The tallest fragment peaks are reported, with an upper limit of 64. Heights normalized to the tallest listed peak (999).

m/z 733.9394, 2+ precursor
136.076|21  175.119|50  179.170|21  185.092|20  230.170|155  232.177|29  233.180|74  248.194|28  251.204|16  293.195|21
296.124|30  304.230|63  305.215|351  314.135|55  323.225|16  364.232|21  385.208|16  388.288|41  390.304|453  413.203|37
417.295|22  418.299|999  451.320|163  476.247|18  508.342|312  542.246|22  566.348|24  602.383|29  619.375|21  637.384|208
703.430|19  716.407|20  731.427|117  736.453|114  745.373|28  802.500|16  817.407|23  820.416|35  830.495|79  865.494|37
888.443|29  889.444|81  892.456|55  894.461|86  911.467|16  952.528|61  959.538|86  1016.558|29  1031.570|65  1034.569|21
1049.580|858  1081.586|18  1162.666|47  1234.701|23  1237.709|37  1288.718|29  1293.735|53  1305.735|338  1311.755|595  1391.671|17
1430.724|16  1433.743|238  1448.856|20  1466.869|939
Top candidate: (tmtpro)-LPSEVEGK(tmtpro)
Probability correct: 0.99
PTMs: a TMTpro tag on the N-terminus and a TMTpro tag on K8; Calculated monoisotopic mass: 1465.8637 Da; Precursor error: +0.3 ppm; Intensity explained: 68%; Bonds covered: 7 of 7; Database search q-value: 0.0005; Taxon: Python bivittatus; Residues the ladder does not order: none
Annotation: y1 at 451.320, y2 at 508.342, y3 at 637.384, y4 at 736.453, y5 at 865.494, y6 at 952.528, y7 at 1049.580, b1 at 418.299, b3 at 602.383, b4 at 731.427, b5 at 830.495, b6 at 959.538, b7 at 1016.558, y3-H2O at 619.375, y7-H2O at 1031.570, a1 at 390.304, a4 at 703.430, a5 at 802.500, p at 1466.869, int PS at 185.092, int PSE-H2O at 296.124, int PSE at 314.135, int PSEV at 413.203, int PSEVE at 542.246, whole tag at 305.215

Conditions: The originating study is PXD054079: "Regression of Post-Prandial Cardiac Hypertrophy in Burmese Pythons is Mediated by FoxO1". Source organism: Python bivittatus. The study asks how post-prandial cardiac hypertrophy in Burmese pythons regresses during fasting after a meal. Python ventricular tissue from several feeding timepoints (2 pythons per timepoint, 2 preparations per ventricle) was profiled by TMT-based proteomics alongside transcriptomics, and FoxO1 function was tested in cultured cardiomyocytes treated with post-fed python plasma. Experimental condition: material: heart ventricle tissue; mixed: pooled feeding timepoints (TMT multiplex). Protein cleavage by trypsin. Spectra from Q Exactive HF-X. Peaks come from MaxQuant's processed lists, in which most multiply charged fragments are given as 1+.